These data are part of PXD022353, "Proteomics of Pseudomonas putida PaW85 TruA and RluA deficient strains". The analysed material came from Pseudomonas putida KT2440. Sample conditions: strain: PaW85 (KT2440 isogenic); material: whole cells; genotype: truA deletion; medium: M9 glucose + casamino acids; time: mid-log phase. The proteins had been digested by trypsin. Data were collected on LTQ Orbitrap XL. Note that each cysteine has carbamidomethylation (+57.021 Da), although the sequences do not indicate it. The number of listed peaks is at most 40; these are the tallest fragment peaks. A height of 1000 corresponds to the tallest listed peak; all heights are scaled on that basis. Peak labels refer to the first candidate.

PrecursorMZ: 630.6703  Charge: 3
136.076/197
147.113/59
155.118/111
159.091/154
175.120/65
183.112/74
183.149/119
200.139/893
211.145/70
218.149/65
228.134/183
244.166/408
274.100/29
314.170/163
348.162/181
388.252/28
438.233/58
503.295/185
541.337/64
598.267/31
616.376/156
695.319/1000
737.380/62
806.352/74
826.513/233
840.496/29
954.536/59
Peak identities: y1 147.113, imm. W 159.091, a2 200.139, b2 228.134, y6(2+) 348.162, y4 438.233, y5 598.267, y6 695.319, y7-NH3 806.352, b8 954.536
Ranked matches:
* NIWLKLDALQPCGSFK | 0.90
PTMs: only the fixed ones
Chemical formula: C87H136N22O23S
Calculated monoisotopic mass: 1888.9869 Da
Cleavages seen: 6 of 15
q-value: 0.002
Protein: L-serine ammonia-lyase (PP_2930, Q88IR9)
Position in protein: 22-37
Species: Pseudomonas putida
Precursor neutral mass: 1888.989 Da
Order not fixed by the main ion series: N1-I2, W3-A8, L9-Q10, G13-F15